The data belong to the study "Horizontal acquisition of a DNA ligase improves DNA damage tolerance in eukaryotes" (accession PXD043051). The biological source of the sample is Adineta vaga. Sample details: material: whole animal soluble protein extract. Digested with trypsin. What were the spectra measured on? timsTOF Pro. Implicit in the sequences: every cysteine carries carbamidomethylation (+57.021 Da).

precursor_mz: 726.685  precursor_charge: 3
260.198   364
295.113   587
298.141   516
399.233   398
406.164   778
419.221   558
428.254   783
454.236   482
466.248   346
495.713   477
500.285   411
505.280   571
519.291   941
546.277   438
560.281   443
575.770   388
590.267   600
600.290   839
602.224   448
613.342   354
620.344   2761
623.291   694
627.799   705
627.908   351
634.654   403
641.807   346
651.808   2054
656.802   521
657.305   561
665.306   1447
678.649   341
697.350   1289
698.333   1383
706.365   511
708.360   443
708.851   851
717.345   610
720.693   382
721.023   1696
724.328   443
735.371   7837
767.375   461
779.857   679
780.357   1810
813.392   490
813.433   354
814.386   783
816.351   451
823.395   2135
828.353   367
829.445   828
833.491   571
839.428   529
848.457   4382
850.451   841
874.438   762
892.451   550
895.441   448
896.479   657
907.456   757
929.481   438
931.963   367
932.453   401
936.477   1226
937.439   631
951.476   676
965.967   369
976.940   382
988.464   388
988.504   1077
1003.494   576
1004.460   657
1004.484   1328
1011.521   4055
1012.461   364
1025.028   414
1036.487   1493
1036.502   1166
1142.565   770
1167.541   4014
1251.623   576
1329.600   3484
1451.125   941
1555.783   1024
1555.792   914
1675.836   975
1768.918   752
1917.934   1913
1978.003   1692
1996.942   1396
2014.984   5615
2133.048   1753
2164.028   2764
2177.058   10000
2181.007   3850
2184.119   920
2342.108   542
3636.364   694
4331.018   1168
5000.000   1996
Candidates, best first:
1) YPEIKFEEMYLDTVCLK (0.99)
Modifications: only the fixed ones
Molecular formula: C100H152N20O30S2
Calculated monoisotopic mass: 2177.0425 Da
Intensity explained: 32%
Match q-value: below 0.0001
Observed mass: 2177.033 Da
Order taken from the database: E3-E7, V14-C15, L16-K17
Identified fragments:
mz,ion
260.198,y(2)
519.291,y(4)
620.344,y(5)
735.371,y(6)
848.457,y(7)
1011.521,y(8)
1142.565,y(9)
1917.934,y(15)
2014.984,y(16)
907.456,b(7)
454.236,b(7)++
1036.502,b(8)
1167.541,b(9)
779.857,b(12)++
613.342,b(5)-H2O
656.802,b(10)-H2O++
720.693,prec-H2O+++
406.164,int. FEE
657.305,b(10)-H2O++ 13C